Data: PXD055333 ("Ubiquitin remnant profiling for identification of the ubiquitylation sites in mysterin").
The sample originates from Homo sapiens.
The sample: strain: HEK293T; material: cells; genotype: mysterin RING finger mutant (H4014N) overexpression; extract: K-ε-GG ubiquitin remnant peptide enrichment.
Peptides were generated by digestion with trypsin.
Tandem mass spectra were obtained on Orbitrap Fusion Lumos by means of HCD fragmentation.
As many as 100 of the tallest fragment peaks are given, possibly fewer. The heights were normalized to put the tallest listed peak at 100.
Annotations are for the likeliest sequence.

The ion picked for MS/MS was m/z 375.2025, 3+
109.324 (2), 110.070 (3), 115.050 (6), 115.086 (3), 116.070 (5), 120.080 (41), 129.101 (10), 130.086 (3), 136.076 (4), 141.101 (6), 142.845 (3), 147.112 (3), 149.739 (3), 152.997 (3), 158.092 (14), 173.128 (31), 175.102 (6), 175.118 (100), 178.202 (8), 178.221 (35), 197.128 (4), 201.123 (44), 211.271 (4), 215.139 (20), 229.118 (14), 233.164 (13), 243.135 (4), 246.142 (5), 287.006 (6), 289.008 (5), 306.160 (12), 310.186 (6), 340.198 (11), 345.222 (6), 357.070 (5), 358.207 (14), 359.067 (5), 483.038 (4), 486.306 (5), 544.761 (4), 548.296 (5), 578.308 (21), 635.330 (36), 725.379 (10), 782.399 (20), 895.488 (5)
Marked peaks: 175.118 is y1 +R, 306.160 is y2 +M, 548.296 is y3 +K(gg), 635.330 is y4 +S, 782.399 is y5 +F, 895.488 is y6 +L, 229.118 is b2 +VE, 158.092 is y1-NH3, 201.123 is a2, 215.139 is internal EL-CO, 243.135 is internal EL, 120.080 is Imm-F
Likeliest peptide: VELFSK(gg)MR
ID confidence: near certain, 99%
Elemental formula: C49H82N14O14S | Calculated monoisotopic mass: 1122.5856 Da | Error: +0.1 ppm | Intensity explained: 54% | Backbone bonds with an ion: 6 of 7 | Taxon: Homo sapiens | Observed mass: 1122.586 Da